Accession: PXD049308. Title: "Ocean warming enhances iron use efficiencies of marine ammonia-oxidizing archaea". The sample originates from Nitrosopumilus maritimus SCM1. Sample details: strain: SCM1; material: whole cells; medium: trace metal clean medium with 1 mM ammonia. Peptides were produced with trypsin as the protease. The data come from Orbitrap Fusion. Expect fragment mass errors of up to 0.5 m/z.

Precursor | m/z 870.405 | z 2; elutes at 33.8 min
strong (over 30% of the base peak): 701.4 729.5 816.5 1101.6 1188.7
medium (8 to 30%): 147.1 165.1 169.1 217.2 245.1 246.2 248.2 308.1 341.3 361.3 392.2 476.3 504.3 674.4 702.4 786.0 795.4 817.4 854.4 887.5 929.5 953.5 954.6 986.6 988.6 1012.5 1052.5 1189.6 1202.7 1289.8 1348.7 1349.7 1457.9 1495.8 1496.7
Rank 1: LMFC[Carbamidomethyl]SDGLDPQDITK
Match confidence: almost certain
Mods: carbamidomethylation on C4
Molecular formula: C74H118N18O26S2
Share of listed intensity explained: 64%
Cleavages seen: 12 of 14
Observed mass: 1738.795 Da
Matched peaks:
y1	147.1
y2	248.2
y3	361.3
y4	476.3
y6	701.4
y7	816.5
y8	929.5
y9	986.6
y10	1101.6
y11	1188.7
y12	1348.7
y13	1495.8
b2	245.1
b3	392.2
a2	217.2
y6 iso1	702.4
y7 iso1	817.4
y11 iso1	1189.6
y12 iso1	1349.7
y13 iso1	1496.7